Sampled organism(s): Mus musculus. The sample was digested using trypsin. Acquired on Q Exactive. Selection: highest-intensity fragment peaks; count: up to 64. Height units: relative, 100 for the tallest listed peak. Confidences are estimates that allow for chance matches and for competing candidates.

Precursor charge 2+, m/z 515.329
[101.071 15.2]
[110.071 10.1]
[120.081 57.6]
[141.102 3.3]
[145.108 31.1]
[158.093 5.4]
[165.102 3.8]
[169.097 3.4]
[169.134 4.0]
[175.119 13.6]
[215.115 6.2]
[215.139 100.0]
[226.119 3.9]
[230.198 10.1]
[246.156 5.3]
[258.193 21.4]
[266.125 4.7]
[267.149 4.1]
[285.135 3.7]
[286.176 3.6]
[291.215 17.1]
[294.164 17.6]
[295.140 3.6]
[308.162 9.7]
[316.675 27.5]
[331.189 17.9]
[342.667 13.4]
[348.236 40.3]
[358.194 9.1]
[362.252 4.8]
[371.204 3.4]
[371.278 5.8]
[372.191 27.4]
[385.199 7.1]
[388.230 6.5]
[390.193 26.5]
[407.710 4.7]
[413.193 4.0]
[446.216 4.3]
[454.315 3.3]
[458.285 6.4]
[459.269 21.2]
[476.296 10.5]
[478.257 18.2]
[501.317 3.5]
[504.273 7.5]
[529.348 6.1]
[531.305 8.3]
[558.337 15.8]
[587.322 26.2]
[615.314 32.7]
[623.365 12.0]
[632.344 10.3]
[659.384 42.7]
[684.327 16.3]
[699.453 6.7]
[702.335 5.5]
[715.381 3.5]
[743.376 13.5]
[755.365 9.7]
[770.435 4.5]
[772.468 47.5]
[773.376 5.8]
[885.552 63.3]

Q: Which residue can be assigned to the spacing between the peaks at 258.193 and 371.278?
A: A difference of 113.085 is observed; it matches leucine or isoleucine (L/I), residue mass 113.084.

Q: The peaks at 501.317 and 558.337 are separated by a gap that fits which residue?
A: The gap comes to 57.020. The residue that fits is glycine (G), residue mass 57.021.

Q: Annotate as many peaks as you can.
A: 175.119 is y1 | 388.230 is y4 | 501.317 is y5 | 558.337 is y6 | 659.384 is y7 | 772.468 is y8 | 258.193 is b1 | 371.278 is b2 | 529.348 is b4 | 699.453 is b6 | 158.093 is y1-NH3 | 215.115 is y2-NH3 | 371.204 is y4-NH3 | 454.315 is b3-H2O | 230.198 is a1 | 145.108 is whole tag

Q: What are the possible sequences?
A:
1. [+144.1021]-LITGLGVGR [99%]

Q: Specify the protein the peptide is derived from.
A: Myb-binding protein 1A (Mybbp1a, Q7TPV4), residues 75 to 83.

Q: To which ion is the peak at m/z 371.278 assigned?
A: The ion at m/z 371.278 is b2, corresponding to the first 2 residues (LI), charge 1+.

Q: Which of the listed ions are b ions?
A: b1, b2, b4 and b6.